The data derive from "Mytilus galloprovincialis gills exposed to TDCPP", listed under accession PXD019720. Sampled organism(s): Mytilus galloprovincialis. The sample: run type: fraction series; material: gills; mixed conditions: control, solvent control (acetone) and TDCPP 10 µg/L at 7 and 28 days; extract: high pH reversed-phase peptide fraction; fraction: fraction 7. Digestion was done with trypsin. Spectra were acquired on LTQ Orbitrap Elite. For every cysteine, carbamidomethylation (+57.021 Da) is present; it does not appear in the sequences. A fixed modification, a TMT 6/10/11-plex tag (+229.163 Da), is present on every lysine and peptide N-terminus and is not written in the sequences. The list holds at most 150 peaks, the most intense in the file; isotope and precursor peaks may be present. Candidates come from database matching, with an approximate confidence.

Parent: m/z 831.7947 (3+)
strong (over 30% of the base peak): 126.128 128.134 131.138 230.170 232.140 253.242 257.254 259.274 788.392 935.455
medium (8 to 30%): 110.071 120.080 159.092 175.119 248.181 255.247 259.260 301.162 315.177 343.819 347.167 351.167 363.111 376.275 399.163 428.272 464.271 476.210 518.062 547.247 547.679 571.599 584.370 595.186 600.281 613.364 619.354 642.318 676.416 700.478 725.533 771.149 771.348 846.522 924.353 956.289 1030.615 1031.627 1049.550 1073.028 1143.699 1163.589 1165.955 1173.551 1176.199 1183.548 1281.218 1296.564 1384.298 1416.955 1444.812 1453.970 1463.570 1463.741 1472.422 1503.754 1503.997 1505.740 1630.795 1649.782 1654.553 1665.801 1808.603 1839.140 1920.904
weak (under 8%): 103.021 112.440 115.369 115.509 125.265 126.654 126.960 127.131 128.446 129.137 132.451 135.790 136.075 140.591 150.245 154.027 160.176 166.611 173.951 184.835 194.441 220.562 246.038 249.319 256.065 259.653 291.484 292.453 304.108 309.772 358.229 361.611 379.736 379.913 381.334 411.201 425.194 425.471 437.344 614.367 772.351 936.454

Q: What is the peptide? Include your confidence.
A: QKLSDLTSNLFGALAEN(+0.98)GR
Estimated confidence: 0.99

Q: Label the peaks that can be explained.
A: 175.12 -> y(1), 232.14 -> y(2), 347.17 -> y(3), 476.21 -> y(4), 547.25 -> y(5), 788.39 -> y(8), 935.46 -> y(9), 1463.74 -> y(14), 1665.80 -> y(16), 358.23 -> b(1), 1030.62 -> b(5), 1143.70 -> b(6), 642.32 -> y(6)-H2O, 120.08 -> imm(F), 230.17 -> whole tag, 126.13 -> reporter ion, 127.13 -> reporter ion, 128.13 -> reporter ion, 129.14 -> reporter ion, 131.14 -> reporter ion, 936.45 -> y(9) iso1, 1031.63 -> b(5) iso1